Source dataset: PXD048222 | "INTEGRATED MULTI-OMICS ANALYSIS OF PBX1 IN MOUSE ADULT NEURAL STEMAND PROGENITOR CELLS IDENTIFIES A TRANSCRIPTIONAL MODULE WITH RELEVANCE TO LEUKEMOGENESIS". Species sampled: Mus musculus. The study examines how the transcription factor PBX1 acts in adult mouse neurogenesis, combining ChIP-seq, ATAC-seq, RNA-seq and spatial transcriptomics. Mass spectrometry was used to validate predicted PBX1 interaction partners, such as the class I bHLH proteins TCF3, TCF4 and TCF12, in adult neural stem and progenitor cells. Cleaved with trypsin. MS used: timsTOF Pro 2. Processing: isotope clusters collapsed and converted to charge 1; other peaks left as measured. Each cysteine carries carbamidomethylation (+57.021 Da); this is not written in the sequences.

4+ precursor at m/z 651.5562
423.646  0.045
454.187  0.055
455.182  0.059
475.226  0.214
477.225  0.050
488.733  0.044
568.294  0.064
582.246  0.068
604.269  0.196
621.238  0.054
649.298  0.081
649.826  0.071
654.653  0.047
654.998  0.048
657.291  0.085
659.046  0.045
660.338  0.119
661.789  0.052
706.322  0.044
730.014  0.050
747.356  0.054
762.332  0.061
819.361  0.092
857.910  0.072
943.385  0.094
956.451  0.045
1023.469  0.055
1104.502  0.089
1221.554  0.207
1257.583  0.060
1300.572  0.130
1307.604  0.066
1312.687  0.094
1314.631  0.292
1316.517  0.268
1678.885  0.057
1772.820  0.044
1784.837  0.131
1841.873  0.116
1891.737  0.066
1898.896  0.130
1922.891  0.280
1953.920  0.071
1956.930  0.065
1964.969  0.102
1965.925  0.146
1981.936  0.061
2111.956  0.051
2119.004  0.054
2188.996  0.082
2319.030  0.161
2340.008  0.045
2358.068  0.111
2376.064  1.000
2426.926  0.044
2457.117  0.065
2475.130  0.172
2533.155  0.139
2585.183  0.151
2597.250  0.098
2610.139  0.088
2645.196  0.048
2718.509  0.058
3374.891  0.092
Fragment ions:
475.226 → y(5)
604.269 → y(6) +E
762.332 → y(8) +GT
819.361 → y(9) +G
1922.891 → y(20)
706.322 → y(22)+++ +GH
730.014 → y(23)+++ +A
2319.030 → y(24) +M
2376.064 → y(25) +G
2475.130 → y(26) +V
1784.837 → b(19)
1841.873 → b(20) +G
1898.896 → b(21) +G
2358.068 → y(25)-H2O
2457.117 → y(26)-H2O
1257.583 → y(27)-H2O++
1981.936 → b(22)-H2O
2111.956 → b(23)-NH3
Rank 1: AGVGMAGHPGLSQHLQDGAGGTEGEGGR (90%)
PTMs: none; Molecular formula: C105H167N37O39S; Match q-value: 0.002; Protein's organism: Mus musculus; Neutral mass: 2602.196 Da; Specificity: one end was not made by the enzyme; Order not shown by the fragments: A1-G2, G7-H8, P9-A19, G24-R28